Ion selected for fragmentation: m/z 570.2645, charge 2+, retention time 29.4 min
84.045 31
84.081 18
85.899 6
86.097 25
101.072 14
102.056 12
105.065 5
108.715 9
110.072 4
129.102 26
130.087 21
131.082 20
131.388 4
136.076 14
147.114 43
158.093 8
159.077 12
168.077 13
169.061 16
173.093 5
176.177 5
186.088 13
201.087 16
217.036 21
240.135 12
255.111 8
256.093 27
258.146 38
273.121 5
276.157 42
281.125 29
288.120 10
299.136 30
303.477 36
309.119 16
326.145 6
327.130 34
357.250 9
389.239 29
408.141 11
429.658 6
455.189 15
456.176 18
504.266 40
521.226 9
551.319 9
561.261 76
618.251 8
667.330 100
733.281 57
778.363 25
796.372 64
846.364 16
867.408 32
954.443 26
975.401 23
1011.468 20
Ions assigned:
667.33: y5
561.26: precursor-18^2+
796.37: y6
733.28: b7-18
147.11: y1
276.16: y2
504.27: y4
258.15: y2-18
327.13: b4-17
867.41: y7
84.05: immonium E-18
389.24: y3
256.09: b3-17
954.44: y8
129.10: y1-18
86.10: immonium L/I
778.36: y6-18
975.40: b9-18
130.09: y1-17
131.08: int(SA-28)
1011.47: y9
84.08: immonium K-17
456.18: b5-17
846.36: b8-18
169.06: b2-17
201.09: int(AE)
455.19: b5-18
136.08: immonium Y
101.07: a1
168.08: b2-18
186.09: b2
159.08: int(SA)
102.06: immonium E
408.14: int(EYD)
288.12: int(SAE)
521.23: int(EYDI)
618.25: b6-18
255.11: b3-18
158.09: a2
326.15: b4-18
273.12: b3
173.09: int(AE-28)
Proposed peptide: QGSAEYDIEK (confidence 99%)
Formula: C48H74N12O20
Precursor mass error: +0.2 ppm
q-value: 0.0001
Taxon: Drosophila melanogaster

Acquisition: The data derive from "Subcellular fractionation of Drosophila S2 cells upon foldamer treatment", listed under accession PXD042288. The biological material was derived from Drosophila melanogaster. Experimental condition: material: cultured cells; medium: Schneider's Drosophila medium; time: 48 h. The proteins were cleaved with trypsin. Instrument = Q Exactive HF; fragmentation = HCD.